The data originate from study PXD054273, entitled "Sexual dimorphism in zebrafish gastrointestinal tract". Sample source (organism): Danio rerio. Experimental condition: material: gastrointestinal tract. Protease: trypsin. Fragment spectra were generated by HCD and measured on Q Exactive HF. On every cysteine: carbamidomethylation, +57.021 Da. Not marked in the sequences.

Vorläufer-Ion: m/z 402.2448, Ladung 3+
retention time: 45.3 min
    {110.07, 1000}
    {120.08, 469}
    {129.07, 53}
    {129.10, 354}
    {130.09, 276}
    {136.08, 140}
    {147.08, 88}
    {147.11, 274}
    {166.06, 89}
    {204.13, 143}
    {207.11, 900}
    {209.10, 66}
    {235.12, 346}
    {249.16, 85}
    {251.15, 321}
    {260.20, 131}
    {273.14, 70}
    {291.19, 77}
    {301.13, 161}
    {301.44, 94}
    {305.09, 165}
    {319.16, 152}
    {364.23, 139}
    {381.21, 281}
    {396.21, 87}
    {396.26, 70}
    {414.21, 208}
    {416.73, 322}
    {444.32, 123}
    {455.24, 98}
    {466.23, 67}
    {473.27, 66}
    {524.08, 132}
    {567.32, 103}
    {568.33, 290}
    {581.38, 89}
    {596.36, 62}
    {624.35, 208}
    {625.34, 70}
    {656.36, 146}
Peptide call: HYLPLHAILK (confident)
Mods: none
Calculated mass: 1203.7128 Da
Precursor mass error: -0.2 ppm
Cleavages seen: 7 of 9
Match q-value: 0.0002
Source protein: Beta-hexosaminidase (hexa, A0A8M9PGT9)
Location: 184-193
Species: Danio rerio
Ions assigned: imm(H) = 110.07, y1-H2O = 129.10, b7(2+) = 416.73, LH internal = 251.15, b6(2+) = 381.21, y1-NH3 = 130.09, y1 = 147.11, b5 = 624.35, b3 = 414.21, b2 = 301.13, imm(Y) = 136.08, y2 = 260.20, y4 = 444.32, y5 = 581.38, b3-H2O = 396.21, y5(2+) = 291.19, y7(2+) = 396.26, a2 = 273.14, b8(2+) = 473.27, HA internal = 209.10, a5 = 596.36